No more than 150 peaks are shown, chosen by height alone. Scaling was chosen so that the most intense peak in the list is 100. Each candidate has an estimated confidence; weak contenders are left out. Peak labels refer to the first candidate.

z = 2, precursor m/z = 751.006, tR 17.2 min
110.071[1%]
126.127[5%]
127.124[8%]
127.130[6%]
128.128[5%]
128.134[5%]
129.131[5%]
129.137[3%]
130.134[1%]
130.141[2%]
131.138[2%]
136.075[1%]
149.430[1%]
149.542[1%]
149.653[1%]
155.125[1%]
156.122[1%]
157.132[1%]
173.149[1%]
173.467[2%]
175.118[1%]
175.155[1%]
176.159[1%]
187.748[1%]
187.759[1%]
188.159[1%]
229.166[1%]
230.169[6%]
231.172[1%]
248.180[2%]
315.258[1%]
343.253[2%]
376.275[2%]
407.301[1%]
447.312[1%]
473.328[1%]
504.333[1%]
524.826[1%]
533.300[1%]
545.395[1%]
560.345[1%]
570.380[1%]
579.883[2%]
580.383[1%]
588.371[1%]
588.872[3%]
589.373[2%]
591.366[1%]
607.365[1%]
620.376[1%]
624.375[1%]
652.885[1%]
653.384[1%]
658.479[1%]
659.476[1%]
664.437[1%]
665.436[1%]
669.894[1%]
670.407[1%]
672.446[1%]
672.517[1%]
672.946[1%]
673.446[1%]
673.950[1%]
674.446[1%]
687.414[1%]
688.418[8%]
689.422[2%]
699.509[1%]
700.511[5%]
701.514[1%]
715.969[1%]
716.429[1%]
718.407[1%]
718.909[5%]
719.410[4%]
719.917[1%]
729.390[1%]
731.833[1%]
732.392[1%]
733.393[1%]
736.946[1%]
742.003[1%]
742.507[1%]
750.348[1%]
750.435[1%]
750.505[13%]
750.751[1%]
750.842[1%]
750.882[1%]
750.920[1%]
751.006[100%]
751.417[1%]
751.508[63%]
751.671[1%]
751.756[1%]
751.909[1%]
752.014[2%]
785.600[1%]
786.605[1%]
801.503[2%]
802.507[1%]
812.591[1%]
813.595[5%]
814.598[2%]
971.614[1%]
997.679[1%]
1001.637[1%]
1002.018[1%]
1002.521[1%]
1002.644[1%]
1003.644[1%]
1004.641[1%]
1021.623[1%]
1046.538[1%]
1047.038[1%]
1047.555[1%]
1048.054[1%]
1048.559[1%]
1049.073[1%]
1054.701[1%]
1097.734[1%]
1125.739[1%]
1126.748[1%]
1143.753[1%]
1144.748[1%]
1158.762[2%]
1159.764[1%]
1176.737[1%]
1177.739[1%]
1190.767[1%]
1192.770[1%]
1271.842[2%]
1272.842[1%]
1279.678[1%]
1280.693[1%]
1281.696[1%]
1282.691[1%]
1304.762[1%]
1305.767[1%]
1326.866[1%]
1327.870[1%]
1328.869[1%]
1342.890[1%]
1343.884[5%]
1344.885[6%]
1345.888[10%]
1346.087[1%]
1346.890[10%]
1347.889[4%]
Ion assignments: 751.01 [precursor(2+)], 751.51 [precursor(2+) isotope], 127.12 [reporter ion], 688.42 [y5], 230.17 [cleaved tag], 127.13 [reporter ion], 129.13 [reporter ion], 126.13 [reporter ion], 128.13 [reporter ion], 128.13 [reporter ion], 813.60 [b3], 700.51 [b2], 129.14 [reporter ion], 376.28 [y1], 131.14 [reporter ion], 801.50 [y6], 130.14 [reporter ion], 689.42 [y5 isotope], 1158.76 [y7], 343.25 [b1], 814.60 [b3 isotope], 579.88 [y7(2+)], 785.60 [a3], 701.51 [b2 isotope], 315.26 [a1], 742.00 [precursor-H2O(2+)], 1159.76 [y7 isotope], 1125.74 [b7], 672.52 [a2], 580.38 [y7(2+) isotope], 802.51 [y6 isotope], 1054.70 [b6], 504.33 [y3], 591.37 [y4], 997.68 [b5], 130.13 [reporter ion], 670.41 [y5-H2O], 1126.75 [b7 isotope], 786.61 [a3 isotope], 742.51 [precursor-H2O(2+) isotope], 447.31 [y2], 231.17 [cleaved tag isotope]
Best match: [TMT6plex]-IK[TMT6plex]LPSGAK[TMT6plex] 99%
Mods: a TMT 6/10/11-plex tag on the N-terminus, a TMT 6/10/11-plex tag on K2 and a TMT 6/10/11-plex tag on K8 | Backbone bonds with an ion: 7 of 7 | Source protein: 60S ribosomal protein L2-like protein (CTHT_0023090, G0S4P8) | Residues whose order the peaks leave open: none

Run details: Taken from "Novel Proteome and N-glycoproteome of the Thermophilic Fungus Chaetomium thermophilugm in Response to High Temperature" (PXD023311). The sample was obtained from Thermochaetoides thermophila. Sample conditions: strain: CGMCC 3.17990; material: mycelium; medium: CCM medium; time: 3 days growth; temperature: 30, 50 and 55 °C mixed in one TMT set; fraction: 18. The digesting enzyme was trypsin. Instrument: Q Exactive Plus; fragmentation: HCD.